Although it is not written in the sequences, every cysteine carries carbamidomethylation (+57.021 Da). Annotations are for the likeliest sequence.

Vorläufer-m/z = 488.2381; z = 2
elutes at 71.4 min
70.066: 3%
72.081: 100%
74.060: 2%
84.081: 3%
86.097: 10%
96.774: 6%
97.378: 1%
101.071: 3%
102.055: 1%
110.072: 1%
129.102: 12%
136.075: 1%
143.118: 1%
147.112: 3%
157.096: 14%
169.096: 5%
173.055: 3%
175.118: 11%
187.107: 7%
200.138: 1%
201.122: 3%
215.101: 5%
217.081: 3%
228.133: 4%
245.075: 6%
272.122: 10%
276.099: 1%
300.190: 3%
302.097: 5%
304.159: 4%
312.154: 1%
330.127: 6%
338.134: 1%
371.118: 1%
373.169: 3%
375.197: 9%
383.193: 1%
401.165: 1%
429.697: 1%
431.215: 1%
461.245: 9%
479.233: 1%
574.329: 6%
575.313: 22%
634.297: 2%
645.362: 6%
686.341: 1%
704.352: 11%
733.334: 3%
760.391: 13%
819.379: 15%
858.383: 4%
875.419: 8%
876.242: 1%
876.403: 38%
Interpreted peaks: 175.118 = y1, 304.159 = y2, 375.197 = y3, 575.313 = y5, 704.352 = y6, 819.379 = y7, 876.403 = y8, 157.096 = b2, 272.122 = b3, 401.165 = b4, 686.341 = y6-H2O, 858.383 = y8-H2O, 429.697 = y8-H2O^2, 129.102 = a2, 373.169 = a4, 479.233 = prec-H2O^2, 173.055 = int. GD, 201.122 = int. SL, 217.081 = int. ES, 245.075 = int. DE, 302.097 = int. GDE, 72.081 = immonium V, 86.097 = immonium L/I, 102.055 = immonium E
Suggested sequence: VGDESLAER - near certain
Modified residues: none; Calculated monoisotopic mass: 974.4669 Da; Precursor mass error: -5.4 ppm; Explained intensity: 73%; Observed mass: 974.462 Da

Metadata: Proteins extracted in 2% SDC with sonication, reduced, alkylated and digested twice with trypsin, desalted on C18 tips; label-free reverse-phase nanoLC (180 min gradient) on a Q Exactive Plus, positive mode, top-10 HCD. Recorded for this sample: organism: Synechococcus; treatment: cyanophage infection. Digested with trypsin. The method of fragmentation was HCD.